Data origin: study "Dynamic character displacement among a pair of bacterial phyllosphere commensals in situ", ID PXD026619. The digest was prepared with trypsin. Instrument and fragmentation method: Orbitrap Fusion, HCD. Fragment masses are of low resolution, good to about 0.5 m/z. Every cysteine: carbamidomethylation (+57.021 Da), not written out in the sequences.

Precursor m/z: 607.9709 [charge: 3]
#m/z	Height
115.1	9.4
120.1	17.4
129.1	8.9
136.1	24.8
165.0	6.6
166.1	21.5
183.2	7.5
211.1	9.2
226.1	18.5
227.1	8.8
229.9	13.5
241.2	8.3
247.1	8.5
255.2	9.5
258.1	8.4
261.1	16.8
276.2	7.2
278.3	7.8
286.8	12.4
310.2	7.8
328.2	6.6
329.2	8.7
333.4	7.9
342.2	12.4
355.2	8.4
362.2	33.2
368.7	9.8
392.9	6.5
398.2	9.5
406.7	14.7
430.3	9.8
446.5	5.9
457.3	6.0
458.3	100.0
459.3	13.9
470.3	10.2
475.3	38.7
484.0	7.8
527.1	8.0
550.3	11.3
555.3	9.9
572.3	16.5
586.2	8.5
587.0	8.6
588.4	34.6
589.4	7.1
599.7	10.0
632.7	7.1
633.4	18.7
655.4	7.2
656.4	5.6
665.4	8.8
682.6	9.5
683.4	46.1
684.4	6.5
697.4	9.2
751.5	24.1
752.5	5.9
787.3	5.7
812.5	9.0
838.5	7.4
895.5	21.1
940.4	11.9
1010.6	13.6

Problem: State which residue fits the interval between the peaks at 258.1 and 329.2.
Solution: The gap equals 71.1 and corresponds to alanine (A), which has a residue mass of 71.0.

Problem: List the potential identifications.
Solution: TRAEPQEDGSYLLTGGK
ID confidence: 0.99

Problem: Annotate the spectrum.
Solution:
* 458.3 = b4
* 683.4 = b6
* 475.3 = y5
* 588.4 = y6
* 362.2 = y4
* 136.1 = Y immonium
* 751.5 = y7
* 895.5 = y9
* 261.1 = y3
* 406.7 = b7(2+)
* 459.3 = b4+i
* 1010.6 = y10
* 229.9 = b4(2+)
* 342.2 = b6(2+)
* 555.3 = b5
* 430.3 = a4
* 812.5 = b7
* 129.1 = y1-18
* 665.4 = b6-18 or b12-18(2+)
* 329.2 = b3
* 258.1 = b2
* 241.2 = b2-17
* 278.3 = b5(2+)
* 838.5 = y8
* 655.4 = a6
* 589.4 = y6+i
* 165.0 = b3(2+)
* 684.4 = b6+i
* 457.3 = y5-18
* 752.5 = y7+i